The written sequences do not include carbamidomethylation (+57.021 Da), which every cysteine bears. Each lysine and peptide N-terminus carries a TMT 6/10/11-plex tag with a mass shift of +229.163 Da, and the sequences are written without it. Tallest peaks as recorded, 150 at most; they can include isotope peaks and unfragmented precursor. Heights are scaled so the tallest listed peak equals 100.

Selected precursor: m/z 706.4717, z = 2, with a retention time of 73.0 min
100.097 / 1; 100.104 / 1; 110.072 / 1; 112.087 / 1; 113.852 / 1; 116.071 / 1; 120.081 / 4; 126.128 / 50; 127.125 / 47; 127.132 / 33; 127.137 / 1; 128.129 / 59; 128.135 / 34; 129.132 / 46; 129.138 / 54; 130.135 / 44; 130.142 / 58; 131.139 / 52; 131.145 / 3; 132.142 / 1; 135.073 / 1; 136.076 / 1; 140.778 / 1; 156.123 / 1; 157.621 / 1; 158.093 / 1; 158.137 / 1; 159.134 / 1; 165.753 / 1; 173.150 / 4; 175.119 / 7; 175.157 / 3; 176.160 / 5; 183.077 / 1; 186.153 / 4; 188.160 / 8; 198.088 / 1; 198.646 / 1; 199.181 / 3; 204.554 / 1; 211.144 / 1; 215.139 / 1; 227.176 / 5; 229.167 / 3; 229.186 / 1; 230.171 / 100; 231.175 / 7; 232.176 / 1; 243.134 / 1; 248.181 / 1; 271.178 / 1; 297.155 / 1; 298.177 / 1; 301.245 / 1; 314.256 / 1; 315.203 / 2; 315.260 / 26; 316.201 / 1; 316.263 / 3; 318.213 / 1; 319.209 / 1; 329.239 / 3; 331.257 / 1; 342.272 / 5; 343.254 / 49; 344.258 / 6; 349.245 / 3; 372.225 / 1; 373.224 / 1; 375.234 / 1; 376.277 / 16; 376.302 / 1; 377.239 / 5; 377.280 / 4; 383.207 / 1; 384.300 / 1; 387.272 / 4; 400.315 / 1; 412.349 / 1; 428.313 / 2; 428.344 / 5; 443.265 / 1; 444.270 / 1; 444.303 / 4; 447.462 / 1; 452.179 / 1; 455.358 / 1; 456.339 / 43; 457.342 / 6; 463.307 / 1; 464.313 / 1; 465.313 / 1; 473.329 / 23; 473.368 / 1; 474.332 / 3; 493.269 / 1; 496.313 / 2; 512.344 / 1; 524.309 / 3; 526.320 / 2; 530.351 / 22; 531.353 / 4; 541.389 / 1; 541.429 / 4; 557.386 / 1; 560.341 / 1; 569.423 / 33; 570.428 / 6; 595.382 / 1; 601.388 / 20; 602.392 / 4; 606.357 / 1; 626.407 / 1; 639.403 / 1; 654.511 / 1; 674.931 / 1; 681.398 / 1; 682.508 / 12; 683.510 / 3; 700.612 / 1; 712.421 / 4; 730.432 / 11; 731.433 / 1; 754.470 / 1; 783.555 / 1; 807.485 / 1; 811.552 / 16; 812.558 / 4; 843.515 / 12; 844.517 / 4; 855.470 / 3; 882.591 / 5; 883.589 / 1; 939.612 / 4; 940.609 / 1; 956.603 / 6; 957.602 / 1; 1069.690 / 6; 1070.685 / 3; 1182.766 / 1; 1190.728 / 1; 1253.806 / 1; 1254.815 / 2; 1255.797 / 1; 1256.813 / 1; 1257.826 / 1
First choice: ILLLEAGPK
Match probability: 0.99
Close rivals: -
PTMs: only the fixed ones; Formula: C61[13C]8H120N12[15N]2O16; Calculated monoisotopic mass: 1410.9216 Da; Precursor mass error: +5.1 ppm; Intensity explained: 88%; Bond coverage: 8 of 8; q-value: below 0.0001; From protein: Ubiquinone biosynthesis monooxygenase COQ6, mitochondrial (Coq6, Q8R1S0); Residues: 73-81; Protein's organism: Mus musculus; Neutral mass: 1410.929 Da
Interpreted peaks:
tag reporter 126.128
tag reporter 127.125
tag reporter 127.132
tag reporter 127.137
tag reporter 128.129
tag reporter 128.135
tag reporter 129.132
tag reporter 129.138
tag reporter 130.135
tag reporter 130.142
tag reporter 131.139
tag reporter 131.145
tag reporter M+1 132.142
internal LL-CO 199.181
internal LE-CO 215.139
internal LL 227.176
cleaved tag 230.171
cleaved tag M+1 231.175
cleaved tag M+2 232.176
internal LE 243.134
a1 315.260
a1 M+1 316.263
b1 343.254
b1 M+1 344.258
y1 376.277
y1 M+1 377.280
a2 428.344
b2 456.339
b2 M+1 457.342
y2 473.329
y2 M+1 474.332
y3-H2O 512.344
y3 530.351
y3 M+1 531.353
a3 541.429
b3 569.423
b3 M+1 570.428
y4 601.388
y4 M+1 602.392
a4 654.511
b4 682.508
b4 M+1 683.510
y5-H2O 712.421
y5 730.432
y5 M+1 731.433
a5 783.555
b5 811.552
b5 M+1 812.558
y6 843.515
y6 M+1 844.517
b6 882.591
b6 M+1 883.589
b7 939.612
b7 M+1 940.609
y7 956.603
y7 M+1 957.602
y8 1069.690
y8 M+1 1070.685

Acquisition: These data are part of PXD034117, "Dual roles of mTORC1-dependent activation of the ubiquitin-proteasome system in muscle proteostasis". Derived from Mus musculus. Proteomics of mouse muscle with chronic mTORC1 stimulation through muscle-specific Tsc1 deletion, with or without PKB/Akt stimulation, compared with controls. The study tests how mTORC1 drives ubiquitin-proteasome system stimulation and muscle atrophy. The sample: material: skeletal muscle. The sample was digested using trypsin. Spectrometer: Q Exactive HF.